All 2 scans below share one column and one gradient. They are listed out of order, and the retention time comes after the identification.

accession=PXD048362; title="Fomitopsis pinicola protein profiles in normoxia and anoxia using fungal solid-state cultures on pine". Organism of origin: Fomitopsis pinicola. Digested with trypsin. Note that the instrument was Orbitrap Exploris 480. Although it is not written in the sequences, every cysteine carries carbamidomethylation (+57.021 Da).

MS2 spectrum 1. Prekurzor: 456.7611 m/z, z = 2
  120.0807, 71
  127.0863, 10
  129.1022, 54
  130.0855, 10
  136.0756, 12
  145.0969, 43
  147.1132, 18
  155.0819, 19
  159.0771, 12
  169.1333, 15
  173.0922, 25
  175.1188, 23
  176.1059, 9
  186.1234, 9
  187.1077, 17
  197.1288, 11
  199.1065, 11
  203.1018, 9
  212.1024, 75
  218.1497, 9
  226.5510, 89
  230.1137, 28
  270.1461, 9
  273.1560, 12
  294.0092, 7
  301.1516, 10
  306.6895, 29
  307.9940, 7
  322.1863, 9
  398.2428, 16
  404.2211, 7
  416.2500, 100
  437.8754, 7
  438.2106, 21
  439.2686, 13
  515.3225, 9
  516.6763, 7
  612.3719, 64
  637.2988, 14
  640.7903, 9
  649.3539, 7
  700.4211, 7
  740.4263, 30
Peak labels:
mz,ion
129.1022,y1-H2O+
130.0855,y1-NH3+
145.0969,a2+
147.1132,y1+
155.0819,b2-H2O+
159.0771,int TG
169.1333,int PV-CO
173.0922,b2+
197.1288,int PV
199.1065,int PT
212.1024,b3-H2O+
218.1497,y2+
230.1137,b3+
270.1461,int PTA
273.1560,a4+
301.1516,b4+
306.6895,y6++
398.2428,y4-H2O+
416.2500,y4+
515.3225,y5+
612.3719,y6+
740.4263,y8+
Shortlist: {"ATGAPVPTAK": "confident"}
RT (min): 16.0

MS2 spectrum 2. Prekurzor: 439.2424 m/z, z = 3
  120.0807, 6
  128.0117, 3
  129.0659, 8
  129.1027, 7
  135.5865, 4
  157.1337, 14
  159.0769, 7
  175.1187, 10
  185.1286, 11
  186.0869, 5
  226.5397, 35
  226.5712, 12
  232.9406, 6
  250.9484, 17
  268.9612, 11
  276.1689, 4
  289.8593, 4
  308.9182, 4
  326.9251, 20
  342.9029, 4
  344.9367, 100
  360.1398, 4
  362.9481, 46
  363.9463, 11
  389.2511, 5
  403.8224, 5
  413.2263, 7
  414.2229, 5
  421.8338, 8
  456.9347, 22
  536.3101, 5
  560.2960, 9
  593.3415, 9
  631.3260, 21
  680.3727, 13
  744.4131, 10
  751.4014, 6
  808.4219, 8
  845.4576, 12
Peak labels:
mz,ion
120.0807,imm(F)
157.1337,a2+
175.1187,y1+
185.1286,b2+
276.1689,y2+
413.2263,y3+
414.2229,y7-H2O++
560.2960,y4+
631.3260,y5+
744.4131,y6+
845.4576,y7+
Shortlist: {"LATGQTLAFHTR": "confident"}
RT (min): 30.5